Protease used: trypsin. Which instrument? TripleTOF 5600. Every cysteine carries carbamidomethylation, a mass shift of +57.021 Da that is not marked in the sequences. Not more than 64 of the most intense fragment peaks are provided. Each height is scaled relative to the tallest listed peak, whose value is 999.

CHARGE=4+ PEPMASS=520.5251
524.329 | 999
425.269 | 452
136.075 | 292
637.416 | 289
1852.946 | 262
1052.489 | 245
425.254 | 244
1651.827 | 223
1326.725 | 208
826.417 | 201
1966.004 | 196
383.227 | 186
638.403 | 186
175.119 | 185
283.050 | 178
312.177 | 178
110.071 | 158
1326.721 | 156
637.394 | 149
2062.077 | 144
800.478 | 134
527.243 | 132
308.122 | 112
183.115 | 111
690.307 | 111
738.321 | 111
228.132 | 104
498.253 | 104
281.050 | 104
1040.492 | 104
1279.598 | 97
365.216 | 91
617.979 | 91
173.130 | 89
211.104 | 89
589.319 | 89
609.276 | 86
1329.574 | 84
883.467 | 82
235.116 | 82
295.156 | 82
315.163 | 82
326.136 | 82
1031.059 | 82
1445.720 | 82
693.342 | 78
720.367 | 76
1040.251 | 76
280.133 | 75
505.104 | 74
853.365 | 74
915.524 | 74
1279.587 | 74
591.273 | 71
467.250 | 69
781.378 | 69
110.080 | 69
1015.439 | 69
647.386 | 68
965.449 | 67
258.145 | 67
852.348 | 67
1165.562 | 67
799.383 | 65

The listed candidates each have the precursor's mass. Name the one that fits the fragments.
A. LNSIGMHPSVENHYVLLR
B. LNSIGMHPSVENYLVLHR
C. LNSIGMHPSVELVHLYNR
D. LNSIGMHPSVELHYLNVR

B, LNSIGMHPSVENYLVLHR. A count of matched b and y ions gives 12 for A, 15 for B, 9 for C and 9 for D.

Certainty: 99%
Fragment annotation: 110.07: H immonium, 136.08: Y immonium, 175.12: y1, 211.10: b2-17, 228.13: b2, 258.15: int SIG, 295.16: y2-17, 312.18: y2, 315.16: b3, 425.27: y3, 524.33: y4, 527.24: int PSVEN, 617.98: y16^3, 637.42: y5, 690.31: int PSVENY, 800.48: y6, 826.42: y14^2, 1165.56: b11, 1279.60: b12, 1326.72: y11, 1651.83: y14, 1966.00: y17